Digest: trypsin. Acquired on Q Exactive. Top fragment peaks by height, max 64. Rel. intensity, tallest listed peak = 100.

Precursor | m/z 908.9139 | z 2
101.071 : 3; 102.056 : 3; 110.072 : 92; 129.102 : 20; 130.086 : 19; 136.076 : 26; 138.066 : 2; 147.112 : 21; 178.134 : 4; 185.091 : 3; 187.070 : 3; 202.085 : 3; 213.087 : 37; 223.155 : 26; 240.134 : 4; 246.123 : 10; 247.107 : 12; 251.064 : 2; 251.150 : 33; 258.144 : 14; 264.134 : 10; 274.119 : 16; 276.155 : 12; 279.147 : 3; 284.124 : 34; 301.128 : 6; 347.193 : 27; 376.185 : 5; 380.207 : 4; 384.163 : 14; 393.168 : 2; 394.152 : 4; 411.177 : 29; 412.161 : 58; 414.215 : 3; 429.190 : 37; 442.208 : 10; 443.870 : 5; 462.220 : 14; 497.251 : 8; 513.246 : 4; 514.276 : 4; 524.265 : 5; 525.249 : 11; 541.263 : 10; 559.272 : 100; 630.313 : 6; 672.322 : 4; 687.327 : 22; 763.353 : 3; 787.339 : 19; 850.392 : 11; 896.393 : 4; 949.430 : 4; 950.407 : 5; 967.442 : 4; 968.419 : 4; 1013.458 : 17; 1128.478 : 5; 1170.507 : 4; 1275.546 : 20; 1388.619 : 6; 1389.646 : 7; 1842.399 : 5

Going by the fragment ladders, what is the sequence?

Since the precursor at m/z 908.9139 has charge 2+, its neutral mass is 1815.813 Da.

y series, C-terminal residue first, counted from water plus a proton (19.018):
y1 147.112: +128.094 = K
y2 276.155: +129.043 = E
y3 347.193: +71.038 = A
y4 462.220: +115.027 = D
y5 559.272: +97.052 = P
y6 630.313: +71.041 = A
y7 687.327: +57.014 = G
y8 850.392: +163.065 = Y
y9 1013.458: +163.066 = Y
y10 1128.478: +115.020 = D
y11 1275.546: +147.068 = F
y12 1388.619: +113.073 = L/I
Last y -> MH+ (whole peptide): 428.20 = an open gap

The b ladder begins at 1.007 (a proton) and is read from the N-terminus:
b(n) 429.190: +428.183 = an open gap
b(n) 967.442: +538.252 = an open gap

What the steps support is <gap 428.183>LFDYYGAPDAEK; they leave the rest open. I and L are not distinguished.

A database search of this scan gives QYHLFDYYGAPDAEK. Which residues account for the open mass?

Gap 428.183 -> QYH (428.181)
Whole peptide: calculated 1815.810 Da, measured 1815.813.

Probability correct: 0.99
Fragment ions:
559.272,y5
110.072,imm H
412.161,b3-NH3
429.190,b3
213.087,internal PD
284.124,internal APD
251.150,internal HL
411.177,b3-H2O
347.193,y3
223.155,internal HL-CO
136.076,imm Y
687.327,y7
147.112,y1
129.102,y1-H2O
1275.546,y11
787.339,b6-NH3
130.086,y1-NH3
1013.458,y9
274.119,b2-H2O
258.144,y2-H2O
462.220,y4
276.155,y2
525.249,b4-NH3
850.392,y8
541.263,y5-H2O
264.134,a2
630.313,y6
301.128,internal YH
1388.619,y12
950.407,b7-NH3
524.265,b4-H2O
376.185,internal LFD
1128.478,y10
967.442,b7
1170.507,b9-NH3
672.322,b5-NH3
513.246,internal HLFD
949.430,b7-H2O
101.071,a1
185.091,internal PD-CO
102.056,imm E
763.353,y13++
414.215,internal YHL
187.070,internal DA